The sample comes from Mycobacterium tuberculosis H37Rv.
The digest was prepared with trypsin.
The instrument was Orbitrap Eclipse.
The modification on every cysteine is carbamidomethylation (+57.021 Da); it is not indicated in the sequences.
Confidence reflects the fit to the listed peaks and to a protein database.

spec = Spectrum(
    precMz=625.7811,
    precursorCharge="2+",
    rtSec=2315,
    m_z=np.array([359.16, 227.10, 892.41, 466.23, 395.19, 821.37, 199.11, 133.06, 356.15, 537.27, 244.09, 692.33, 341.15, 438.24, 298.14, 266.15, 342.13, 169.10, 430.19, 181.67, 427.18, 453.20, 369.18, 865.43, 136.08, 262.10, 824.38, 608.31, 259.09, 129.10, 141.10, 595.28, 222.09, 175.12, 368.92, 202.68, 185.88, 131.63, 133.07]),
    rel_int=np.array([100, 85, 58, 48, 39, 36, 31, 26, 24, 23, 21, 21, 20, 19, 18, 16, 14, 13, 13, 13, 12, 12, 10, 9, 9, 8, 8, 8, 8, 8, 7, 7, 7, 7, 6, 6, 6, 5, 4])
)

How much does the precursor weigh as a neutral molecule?
It is 1249.548 Da, since (m/z − 1.00728) × 2 gives that value.

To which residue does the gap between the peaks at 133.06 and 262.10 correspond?
Between the peaks lies a gap of 129.04, matching glutamate (E), for which the residue mass is 129.04.

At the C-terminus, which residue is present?
It is asparagine (N).

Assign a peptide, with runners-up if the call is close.
APEEPPAEAPEN
Assignment confidence: near certain, 99%

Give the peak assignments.
359.16 y3
227.10 int. PE
892.41 b9
466.23 int. PPAEA
395.19 int. EPPA
821.37 b8
199.11 int. PE-28
133.06 y1
356.15 int. PEE
244.09 y2-18
692.33 b7
341.15 y3-18
298.14 b3
266.15 int. PPA
342.13 y3-17
169.10 b2
430.19 y4
427.18 b4
453.20 int. PEEP
369.18 int. PAEA
262.10 y2
824.38 y8
259.09 int. EE
141.10 a2
595.28 int. PAEAPE

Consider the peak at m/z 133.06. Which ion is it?
The ion y1 gives the peak at m/z 133.06; it corresponds to the last residue (N), charge 1+.

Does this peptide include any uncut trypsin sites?
Missed sites: 0.